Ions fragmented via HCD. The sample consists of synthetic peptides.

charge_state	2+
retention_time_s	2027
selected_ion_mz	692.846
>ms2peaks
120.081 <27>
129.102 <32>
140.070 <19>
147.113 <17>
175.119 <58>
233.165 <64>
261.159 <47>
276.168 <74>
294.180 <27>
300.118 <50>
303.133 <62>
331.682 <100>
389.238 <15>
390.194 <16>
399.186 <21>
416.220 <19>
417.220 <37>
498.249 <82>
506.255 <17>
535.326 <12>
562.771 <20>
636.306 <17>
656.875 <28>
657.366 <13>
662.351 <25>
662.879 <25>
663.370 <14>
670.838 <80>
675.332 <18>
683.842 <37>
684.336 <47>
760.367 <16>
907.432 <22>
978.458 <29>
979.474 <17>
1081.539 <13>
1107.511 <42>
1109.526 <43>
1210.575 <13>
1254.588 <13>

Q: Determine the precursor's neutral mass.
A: Taking the proton mass 1.00728 off the m/z and then multiplying by 2 gives 1383.677 Da.

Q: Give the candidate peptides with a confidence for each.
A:
  LFEAFDRTETR (99%)

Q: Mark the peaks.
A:
* 175.12 = y1+ +R
* 276.17 = y2+ +T
* 506.26 = y4+ +TE
* 331.68 = y5++ +R
* 498.25 = y8++ +AFD
* 562.77 = y9++ +E
* 636.31 = y10++ +F
* 261.16 = b2+ +LF
* 1109.53 = b9+
* 1210.58 = b10+ +T
* 907.43 = y7-NH3+
* 978.46 = y8-NH3+
* 1107.51 = y9-NH3+
* 233.17 = a2+
* 683.84 = prec-H2O++
* 684.34 = prec-NH3++
* 120.08 = F immonium

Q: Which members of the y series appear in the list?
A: y1, y2, y4, y5, y8, y9 and y10.

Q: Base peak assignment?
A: The ion y5++ accounts for m/z 331.682: the last 5 residues (RTETR), charge 2+.

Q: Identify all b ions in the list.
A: b2, b9 and b10.